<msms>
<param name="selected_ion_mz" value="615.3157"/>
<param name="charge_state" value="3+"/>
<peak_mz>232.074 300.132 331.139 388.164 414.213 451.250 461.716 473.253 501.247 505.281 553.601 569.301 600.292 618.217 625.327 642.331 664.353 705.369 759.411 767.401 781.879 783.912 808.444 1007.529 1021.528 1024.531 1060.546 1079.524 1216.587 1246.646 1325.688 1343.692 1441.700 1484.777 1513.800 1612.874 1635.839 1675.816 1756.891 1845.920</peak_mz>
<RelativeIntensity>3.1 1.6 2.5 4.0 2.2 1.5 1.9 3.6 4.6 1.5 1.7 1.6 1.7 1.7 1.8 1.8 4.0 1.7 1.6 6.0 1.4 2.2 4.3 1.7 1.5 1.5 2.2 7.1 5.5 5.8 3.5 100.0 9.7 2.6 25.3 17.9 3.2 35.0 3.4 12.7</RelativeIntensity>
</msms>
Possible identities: {"AC[+57.0215]VGLPPQNHMLLEHK": "90%"}
Elemental formula: C80H130N24O22S2 | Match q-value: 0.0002 | Protein's organism: Homo sapiens | Measured neutral mass: 1842.925 Da
Identified fragments: 1343.69 y11; 1513.80 y13; 1612.87 y14; 1246.65 y10; 501.25 b5; 388.16 b4; 473.25 a5; 1325.69 y11-H2O; 232.07 b2; 331.14 b3; 1021.53 y8

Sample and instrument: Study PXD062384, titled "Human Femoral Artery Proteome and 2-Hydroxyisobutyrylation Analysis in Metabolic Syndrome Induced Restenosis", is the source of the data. The sample comes from Homo sapiens. Protease: trypsin. Instrument | timsTOF Pro. Peaks come from MaxQuant's processed lists, in which most multiply charged fragments are given as 1+.